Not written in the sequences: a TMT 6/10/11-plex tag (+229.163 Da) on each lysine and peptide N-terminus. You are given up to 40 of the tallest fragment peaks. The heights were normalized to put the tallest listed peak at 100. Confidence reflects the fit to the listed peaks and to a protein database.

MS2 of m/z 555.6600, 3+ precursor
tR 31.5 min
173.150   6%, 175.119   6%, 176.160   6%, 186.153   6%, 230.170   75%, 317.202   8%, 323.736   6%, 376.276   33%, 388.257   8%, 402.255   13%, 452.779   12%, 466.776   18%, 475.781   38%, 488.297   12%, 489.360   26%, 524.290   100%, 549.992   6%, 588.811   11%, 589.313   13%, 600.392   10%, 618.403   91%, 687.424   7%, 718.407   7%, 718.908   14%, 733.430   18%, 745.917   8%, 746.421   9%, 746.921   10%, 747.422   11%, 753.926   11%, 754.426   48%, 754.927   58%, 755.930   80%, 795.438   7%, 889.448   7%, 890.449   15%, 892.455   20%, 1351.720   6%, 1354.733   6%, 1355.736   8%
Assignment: SKEEDELK (secure)
Chemical formula: C64[13C]12H128N13[15N]3O24
Calculated monoisotopic mass: 1663.9601 Da
Intensity explained: 49%
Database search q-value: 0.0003
Order not fixed by the main ion series: K2-E3
Peak identities:
524.290  b5^2+
618.403  y3
230.170  intact tag
376.276  y1
489.360  y2
466.776  b4^2+
733.430  y4
589.313  b6^2+ iso1
402.255  b3^2+
588.811  b6^2+
600.392  y3-H2O
317.202  b1

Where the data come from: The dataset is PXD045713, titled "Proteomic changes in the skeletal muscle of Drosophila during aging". The biological source of the sample is Drosophila melanogaster. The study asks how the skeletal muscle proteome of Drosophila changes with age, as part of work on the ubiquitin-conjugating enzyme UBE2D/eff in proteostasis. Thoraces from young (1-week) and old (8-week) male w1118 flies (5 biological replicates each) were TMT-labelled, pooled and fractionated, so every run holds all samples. Thoraces (50 per sample) homogenised in 8 M urea, LysC/trypsin digestion, TMT 10-plex labelling, pooled, basic pH reverse-phase fractionation, acidic pH C18 nanoLC-MS/MS on Orbitrap Fusion, data-dependent HCD. Sample conditions: run type: fraction series; strain: w1118; material: thorax (skeletal muscle), male; mixed conditions: age 1 week and 8 weeks; fraction: 3. Digestion of the proteins employed trypsin. Fragmentation was carried out by HCD, with Orbitrap Fusion as the instrument.